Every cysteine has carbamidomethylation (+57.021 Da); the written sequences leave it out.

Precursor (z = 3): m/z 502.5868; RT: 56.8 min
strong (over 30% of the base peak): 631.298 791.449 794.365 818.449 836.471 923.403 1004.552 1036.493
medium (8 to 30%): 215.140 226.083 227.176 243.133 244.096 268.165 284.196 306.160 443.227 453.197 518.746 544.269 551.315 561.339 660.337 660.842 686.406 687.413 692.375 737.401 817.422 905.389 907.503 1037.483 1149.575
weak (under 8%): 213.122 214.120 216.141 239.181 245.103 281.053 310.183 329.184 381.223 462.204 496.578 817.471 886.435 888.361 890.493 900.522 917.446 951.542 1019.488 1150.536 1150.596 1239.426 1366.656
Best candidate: GEGLLLEYSTHMR
ID confidence: firm
Modifications: none
Calculated mass: 1504.7344 Da
Precursor error: +2.8 ppm
Explained intensity: 53%
Order not fixed by the main ion series: G1-E2, M12-R13
Explained peaks:
int. LE-CO	215.14
b3-H2O	226.08
int. LL	227.18
int. LE	243.13
b3	244.10
int. GLL	284.20
y2	306.16
y3	443.23
y7-H2O++	453.20
y7++	462.20
precursor-H2O+++	496.58
y8++	518.75
y4	544.27
y5	631.30
y11++	660.34
y6	794.37
y7-H2O	905.39
y7	923.40
y8	1036.49
y9	1149.58

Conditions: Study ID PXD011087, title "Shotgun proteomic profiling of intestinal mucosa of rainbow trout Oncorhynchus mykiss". Sample species: Oncorhynchus mykiss. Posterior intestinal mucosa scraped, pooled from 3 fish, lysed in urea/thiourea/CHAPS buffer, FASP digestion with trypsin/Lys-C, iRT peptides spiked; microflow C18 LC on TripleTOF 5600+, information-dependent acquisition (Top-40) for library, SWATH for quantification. Sample conditions: material: posterior intestinal mucosa; treatment: Yersinia ruckeri biotype 2 (A7959-11) bath exposure; time: 3 days post exposure; extract: FASP tryptic digest. Proteins were cut into peptides with trypsin. Measured on TripleTOF 5600.